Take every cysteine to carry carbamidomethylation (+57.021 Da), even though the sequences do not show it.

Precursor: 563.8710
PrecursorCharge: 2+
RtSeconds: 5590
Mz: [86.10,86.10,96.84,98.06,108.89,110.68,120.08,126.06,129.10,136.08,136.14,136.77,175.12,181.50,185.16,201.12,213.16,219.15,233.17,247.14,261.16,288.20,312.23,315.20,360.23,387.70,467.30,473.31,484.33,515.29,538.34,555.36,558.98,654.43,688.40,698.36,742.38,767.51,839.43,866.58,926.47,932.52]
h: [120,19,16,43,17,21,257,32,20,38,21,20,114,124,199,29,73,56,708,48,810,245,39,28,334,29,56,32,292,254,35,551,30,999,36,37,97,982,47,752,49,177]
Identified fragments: y1 +R at 175.12, y2 +L at 288.20, y4 +PV at 484.33, y5 +A at 555.36, y6 +V at 654.43, y7 +I at 767.51, y8 +V at 866.58, b2 +LF at 261.16, b3 +V at 360.23, b4 +I at 473.31, y4-NH3 at 467.30, y5-NH3 at 538.34, a2 at 233.17, VI-CO internal at 185.16, VI internal at 213.16, FV-CO internal at 219.15, FV internal at 247.14, VIV internal at 312.23, L/I immonium at 86.10, F immonium at 120.08
Best match: LFVIVAPVLR, probability 0.99
Explained intensity: 85% | Organism: Pisum sativum | Observed mass: 1125.727 Da | Stretches of unproven order: L1-F2, P7-V8

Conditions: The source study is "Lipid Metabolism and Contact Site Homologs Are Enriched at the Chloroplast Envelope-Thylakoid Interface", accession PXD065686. Sample organism: Lathyrus oleraceus. Conditions of this sample: material: chloroplast membrane fraction; extract: sucrose gradient membrane fraction, in-gel tryptic digest. Digestion: trypsin. The peptides were measured on Orbitrap Eclipse.